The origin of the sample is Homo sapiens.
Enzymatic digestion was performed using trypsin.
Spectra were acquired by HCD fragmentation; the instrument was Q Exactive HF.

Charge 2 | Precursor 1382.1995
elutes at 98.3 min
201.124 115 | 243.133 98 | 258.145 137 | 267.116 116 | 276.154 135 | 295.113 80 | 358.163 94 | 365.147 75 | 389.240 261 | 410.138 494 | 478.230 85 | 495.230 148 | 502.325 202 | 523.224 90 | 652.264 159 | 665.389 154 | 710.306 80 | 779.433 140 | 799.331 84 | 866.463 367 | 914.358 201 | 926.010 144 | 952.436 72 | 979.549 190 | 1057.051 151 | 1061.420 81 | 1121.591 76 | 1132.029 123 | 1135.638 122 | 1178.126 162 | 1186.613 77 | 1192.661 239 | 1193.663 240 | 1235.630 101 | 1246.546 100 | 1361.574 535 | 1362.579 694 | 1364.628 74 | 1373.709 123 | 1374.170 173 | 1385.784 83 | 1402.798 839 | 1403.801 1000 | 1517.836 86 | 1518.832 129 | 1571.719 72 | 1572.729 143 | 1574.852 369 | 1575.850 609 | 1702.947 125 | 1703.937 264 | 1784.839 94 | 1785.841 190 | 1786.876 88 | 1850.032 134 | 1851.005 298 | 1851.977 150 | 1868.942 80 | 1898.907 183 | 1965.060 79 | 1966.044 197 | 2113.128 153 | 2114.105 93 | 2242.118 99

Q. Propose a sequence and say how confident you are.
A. YMDIEFDFKGDPLGGVISNYLLEK (confidence 90%)

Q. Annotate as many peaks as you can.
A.
276.15 → y2
389.24 → y3
502.33 → y4
665.39 → y5
779.43 → y6
866.46 → y7
979.55 → y8
1135.64 → y10
1192.66 → y11
1402.80 → y13
1517.84 → y14
1574.85 → y15
1702.95 → y16
1850.03 → y17
1965.06 → y18
295.11 → b2
410.14 → b3
523.22 → b4
652.26 → b5
799.33 → b6
914.36 → b7
1061.42 → b8
1246.55 → b10
1361.57 → b11
1571.72 → b13
1784.84 → b16
258.15 → y2-H2O
1385.78 → y13-NH3
267.12 → a2
495.23 → a4
201.12 → int IS
243.13 → int IE
358.16 → int DIE
365.15 → int SNY
478.23 → int ISNY
1193.66 → y11 iso1
1362.58 → b11 iso1
1403.80 → y13 iso1
1518.83 → y14 iso1
1575.85 → y15 iso1
1785.84 → b16 iso1

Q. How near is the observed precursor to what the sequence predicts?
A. The deviation from the calculated m/z of 1382.1829 is +12.0 ppm.

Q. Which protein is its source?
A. Unconventional myosin-Ib (MYO1B, O43795), residues 169 to 192.

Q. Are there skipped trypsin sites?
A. Yes, 1; the enzyme did not cut after K9.